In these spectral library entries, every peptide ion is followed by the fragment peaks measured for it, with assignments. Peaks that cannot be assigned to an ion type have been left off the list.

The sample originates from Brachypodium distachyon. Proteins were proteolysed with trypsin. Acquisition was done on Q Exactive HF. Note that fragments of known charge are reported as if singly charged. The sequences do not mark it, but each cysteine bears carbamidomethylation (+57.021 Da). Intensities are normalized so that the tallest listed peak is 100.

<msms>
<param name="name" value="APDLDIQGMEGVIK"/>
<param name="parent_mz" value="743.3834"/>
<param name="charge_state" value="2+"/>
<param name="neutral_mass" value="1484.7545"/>
<msms>
  <Peak mz="129.10" intensity="57" ann="y1-H2O"/>
  <Peak mz="130.09" intensity="28" ann="y1-NH3"/>
  <Peak mz="141.10" intensity="48" ann="a2"/>
  <Peak mz="147.11" intensity="48" ann="y1"/>
  <Peak mz="169.10" intensity="29" ann="b2"/>
  <Peak mz="185.16" intensity="21" ann="int(VI-CO)"/>
  <Peak mz="201.12" intensity="14" ann="int(DL-CO)"/>
  <Peak mz="213.09" intensity="76" ann="int(PD)"/>
  <Peak mz="213.16" intensity="18" ann="int(VI)"/>
  <Peak mz="229.12" intensity="9" ann="int(DL)"/>
  <Peak mz="242.15" intensity="26" ann="int(IQ)"/>
  <Peak mz="242.19" intensity="7" ann="y2-H2O"/>
  <Peak mz="260.20" intensity="42" ann="y2"/>
  <Peak mz="284.12" intensity="100" ann="b3"/>
  <Peak mz="326.17" intensity="29" ann="int(PDL)"/>
  <Peak mz="344.15" intensity="10" ann="int(DLD)"/>
  <Peak mz="369.21" intensity="26" ann="a4"/>
  <Peak mz="397.21" intensity="20" ann="b4"/>
  <Peak mz="416.29" intensity="27" ann="y4"/>
  <Peak mz="441.20" intensity="55" ann="int(PDLD)"/>
  <Peak mz="494.23" intensity="9" ann="b5-H2O"/>
  <Peak mz="512.24" intensity="59" ann="b5"/>
  <Peak mz="545.33" intensity="11" ann="y5"/>
  <Peak mz="554.28" intensity="11" ann="int(PDLDI)"/>
  <Peak mz="597.33" intensity="19" ann="a6"/>
  <Peak mz="625.31" intensity="11" ann="b6"/>
  <Peak mz="707.86" intensity="13" ann="y13(2+)"/>
  <Peak mz="733.39" intensity="87" ann="y7"/>
  <Peak mz="843.44" intensity="11" ann="y8-H2O"/>
  <Peak mz="844.42" intensity="40" ann="y8-NH3"/>
  <Peak mz="861.45" intensity="69" ann="y8"/>
  <Peak mz="974.53" intensity="62" ann="y9"/>
  <Peak mz="1089.56" intensity="87" ann="y10"/>
  <Peak mz="1202.64" intensity="28" ann="y11"/>
  <Peak mz="1317.68" intensity="44" ann="y12"/>
</msms>
</msms>
Confidence: confident, 99%

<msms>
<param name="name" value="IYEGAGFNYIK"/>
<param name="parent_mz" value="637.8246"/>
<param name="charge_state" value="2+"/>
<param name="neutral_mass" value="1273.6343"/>
<msms>
  <Peak mz="120.08" intensity="11" ann="F immonium"/>
  <Peak mz="129.10" intensity="32" ann="y1-H2O"/>
  <Peak mz="130.09" intensity="15" ann="y1-NH3"/>
  <Peak mz="136.08" intensity="100" ann="Y immonium"/>
  <Peak mz="147.11" intensity="29" ann="y1"/>
  <Peak mz="249.16" intensity="85" ann="a2"/>
  <Peak mz="260.20" intensity="7" ann="y2"/>
  <Peak mz="265.12" intensity="13" ann="int(YE-CO)"/>
  <Peak mz="277.15" intensity="25" ann="b2"/>
  <Peak mz="293.11" intensity="11" ann="int(YE)"/>
  <Peak mz="350.13" intensity="4" ann="int(YEG)"/>
  <Peak mz="423.26" intensity="3" ann="y3"/>
  <Peak mz="537.30" intensity="7" ann="y4"/>
  <Peak mz="741.39" intensity="13" ann="y6"/>
  <Peak mz="812.43" intensity="7" ann="y7"/>
  <Peak mz="869.45" intensity="39" ann="y8"/>
  <Peak mz="980.49" intensity="9" ann="y9-H2O"/>
  <Peak mz="981.48" intensity="7" ann="y9-NH3"/>
  <Peak mz="998.49" intensity="43" ann="y9"/>
  <Peak mz="1161.56" intensity="8" ann="y10"/>
</msms>
</msms>
Confidence: confident, 99%